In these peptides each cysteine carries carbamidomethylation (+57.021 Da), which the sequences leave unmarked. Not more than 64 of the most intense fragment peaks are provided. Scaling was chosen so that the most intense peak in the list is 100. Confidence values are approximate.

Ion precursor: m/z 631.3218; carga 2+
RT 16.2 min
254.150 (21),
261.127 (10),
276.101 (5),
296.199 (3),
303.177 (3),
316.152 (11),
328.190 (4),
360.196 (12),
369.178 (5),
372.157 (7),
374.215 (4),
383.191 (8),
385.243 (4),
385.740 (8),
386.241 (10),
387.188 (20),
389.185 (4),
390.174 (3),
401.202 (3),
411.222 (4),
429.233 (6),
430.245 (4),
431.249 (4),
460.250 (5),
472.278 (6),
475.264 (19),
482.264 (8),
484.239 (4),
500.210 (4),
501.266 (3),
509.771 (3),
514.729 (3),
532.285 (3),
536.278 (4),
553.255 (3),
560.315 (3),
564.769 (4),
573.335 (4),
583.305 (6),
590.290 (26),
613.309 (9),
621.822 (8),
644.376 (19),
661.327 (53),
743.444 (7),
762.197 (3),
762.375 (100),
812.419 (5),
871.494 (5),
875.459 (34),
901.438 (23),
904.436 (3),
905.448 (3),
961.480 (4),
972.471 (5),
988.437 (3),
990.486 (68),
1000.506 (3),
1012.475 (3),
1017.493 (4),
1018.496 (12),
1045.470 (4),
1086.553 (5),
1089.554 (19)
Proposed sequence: ATVDLTADTAQR
Est. probability: 99%
Chemical formula: C51H88N16O21
Theoretical neutral mass: 1260.6310 Da
Matched intensity: 62%
Bonds covered: 9 of 11
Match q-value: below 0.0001
Taxon: Myxococcus xanthus
Matched peaks: {"b3-18": 254.150, "y2": 303.177, "internal TVD": 316.152, "internal VDL": 328.190, "b4-18": 369.178, "y3": 374.215, "b4": 387.188, "internal DLTA": 401.202, "internal TVDL": 429.233, "y4": 475.264, "b5-18": 482.264, "y10-18^2+": 536.278, "b6-18": 583.305, "y5": 590.290, "y6": 661.327, "y7": 762.375, "y8": 875.459, "y9-18": 972.471, "y9": 990.486, "y10": 1089.554}

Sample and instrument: The material is from Myxococcus xanthus DK 1622. Experimental condition: strain: DK1622 background; material: cells. Proteolysis: trypsin. Setup: Orbitrap Exploris 480, HCD.